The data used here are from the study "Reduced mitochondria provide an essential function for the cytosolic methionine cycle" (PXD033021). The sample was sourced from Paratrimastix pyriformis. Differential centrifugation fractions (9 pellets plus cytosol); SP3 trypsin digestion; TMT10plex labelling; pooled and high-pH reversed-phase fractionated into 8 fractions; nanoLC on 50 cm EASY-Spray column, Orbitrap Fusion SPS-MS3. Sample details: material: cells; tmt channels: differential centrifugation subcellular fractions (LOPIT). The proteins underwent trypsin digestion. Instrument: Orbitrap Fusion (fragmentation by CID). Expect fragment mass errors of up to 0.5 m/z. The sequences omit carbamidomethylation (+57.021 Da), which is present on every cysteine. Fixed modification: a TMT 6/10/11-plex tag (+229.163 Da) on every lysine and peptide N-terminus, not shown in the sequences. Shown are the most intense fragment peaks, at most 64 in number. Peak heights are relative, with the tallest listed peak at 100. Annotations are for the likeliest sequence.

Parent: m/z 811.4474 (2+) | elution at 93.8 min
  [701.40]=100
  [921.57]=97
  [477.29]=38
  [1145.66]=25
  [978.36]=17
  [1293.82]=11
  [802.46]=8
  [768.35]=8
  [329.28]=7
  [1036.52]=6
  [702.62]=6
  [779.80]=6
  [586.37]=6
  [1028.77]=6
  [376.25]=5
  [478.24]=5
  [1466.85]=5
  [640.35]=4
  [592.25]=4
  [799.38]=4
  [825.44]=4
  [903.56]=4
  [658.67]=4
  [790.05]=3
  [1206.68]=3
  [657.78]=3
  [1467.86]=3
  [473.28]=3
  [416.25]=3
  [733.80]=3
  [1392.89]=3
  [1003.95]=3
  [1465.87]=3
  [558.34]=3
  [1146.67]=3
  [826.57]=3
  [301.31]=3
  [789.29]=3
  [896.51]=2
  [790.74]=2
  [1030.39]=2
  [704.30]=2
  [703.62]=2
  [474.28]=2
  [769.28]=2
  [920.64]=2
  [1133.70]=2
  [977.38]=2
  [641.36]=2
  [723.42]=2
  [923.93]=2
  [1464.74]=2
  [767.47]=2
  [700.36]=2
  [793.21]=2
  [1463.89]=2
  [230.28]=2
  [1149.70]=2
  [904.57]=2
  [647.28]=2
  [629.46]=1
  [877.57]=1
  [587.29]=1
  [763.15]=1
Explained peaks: 376.25 y(1) +K, 477.29 y(2) +T, 592.25 y(3) +D, 723.42 y(4) +M, 921.57 y(6) +PT, 1036.52 y(7) +D, 1206.68 y(9) +GL, 1293.82 y(10) +S, 329.28 b(1) +V, 416.25 b(2) +S, 473.28 b(3) +G, 586.37 b(4) +L, 701.40 b(5) +D, 1145.66 b(9), 903.56 y(6)-18, 301.31 a(1), 558.34 a(4), 802.46 prec-18(2+), 478.24 y(2)+i, 587.29 b(4)+i, 904.57 y(6)-18+i, 1146.67 b(9)+i
Leading candidate: VSGLDPTMDTK [0.99]
Molecular formula: C64[13C]8H122N14[15N]2O23S
Monoisotopic mass: 1620.8799 Da
Precursor error: +0.2 ppm
Cleavages seen: 9 of 10
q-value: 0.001
Organism: Paratrimastix pyriformis
Precursor neutral mass: 1620.880 Da
Peptide ends: one end was not made by the enzyme
Order taken from the database: P6-T7